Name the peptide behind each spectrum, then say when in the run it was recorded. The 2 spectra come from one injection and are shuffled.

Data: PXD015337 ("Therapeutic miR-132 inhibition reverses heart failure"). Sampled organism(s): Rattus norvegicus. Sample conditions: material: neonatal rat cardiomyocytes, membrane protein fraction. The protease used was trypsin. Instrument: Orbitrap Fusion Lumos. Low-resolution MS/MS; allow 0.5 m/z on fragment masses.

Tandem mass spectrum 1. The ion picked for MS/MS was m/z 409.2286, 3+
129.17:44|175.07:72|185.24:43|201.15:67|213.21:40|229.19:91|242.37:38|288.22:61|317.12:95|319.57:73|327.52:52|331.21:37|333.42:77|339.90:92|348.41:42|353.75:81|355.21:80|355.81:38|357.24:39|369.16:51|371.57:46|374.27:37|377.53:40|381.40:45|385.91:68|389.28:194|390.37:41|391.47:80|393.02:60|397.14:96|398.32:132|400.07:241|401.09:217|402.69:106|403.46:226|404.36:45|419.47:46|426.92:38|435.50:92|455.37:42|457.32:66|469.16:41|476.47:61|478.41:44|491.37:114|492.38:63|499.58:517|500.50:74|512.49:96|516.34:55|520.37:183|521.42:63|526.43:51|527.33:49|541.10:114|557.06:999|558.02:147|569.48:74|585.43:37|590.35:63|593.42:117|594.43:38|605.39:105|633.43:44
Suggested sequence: IDKVHLMVDR [99%]
Fragment ions:
- 201.15: a2
- 229.19: b2
- 317.12: y5(2+)
- 353.75: b6(2+)
- 357.24: b3
- 389.28: y3
- 390.37: y3 M+1
- 403.46: precursor-H2O(3+)
- 435.50: y7(2+)
- 499.58: y8(2+)
- 520.37: y4
- 521.42: y4 M+1
- 557.06: y9(2+)
- 593.42: b5
- 594.43: b5 M+1
- 633.43: y5
RT (min): 20.2

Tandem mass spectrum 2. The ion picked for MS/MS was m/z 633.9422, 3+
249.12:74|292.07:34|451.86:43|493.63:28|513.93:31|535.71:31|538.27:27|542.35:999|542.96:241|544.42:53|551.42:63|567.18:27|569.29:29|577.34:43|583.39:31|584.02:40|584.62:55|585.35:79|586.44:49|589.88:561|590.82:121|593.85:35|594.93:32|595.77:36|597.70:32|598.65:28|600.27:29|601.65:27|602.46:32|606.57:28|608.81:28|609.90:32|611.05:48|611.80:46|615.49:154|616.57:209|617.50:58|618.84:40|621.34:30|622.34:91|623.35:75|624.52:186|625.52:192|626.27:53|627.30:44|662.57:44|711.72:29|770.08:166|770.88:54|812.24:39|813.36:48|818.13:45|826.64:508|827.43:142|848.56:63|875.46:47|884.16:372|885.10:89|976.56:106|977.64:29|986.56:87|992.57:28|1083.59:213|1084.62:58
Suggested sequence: DDKHGGYENAVHSGALDD [99%]
Fragment ions:
- 249.12: y2
- 544.42: b10(2+)
- 577.34: y6
- 589.88: b17(3+)
- 593.85: b11(2+)
- 770.08: b15(2+)
- 813.36: y8
- 826.64: b16(2+)
- 884.16: b17(2+)
RT (min): 20.9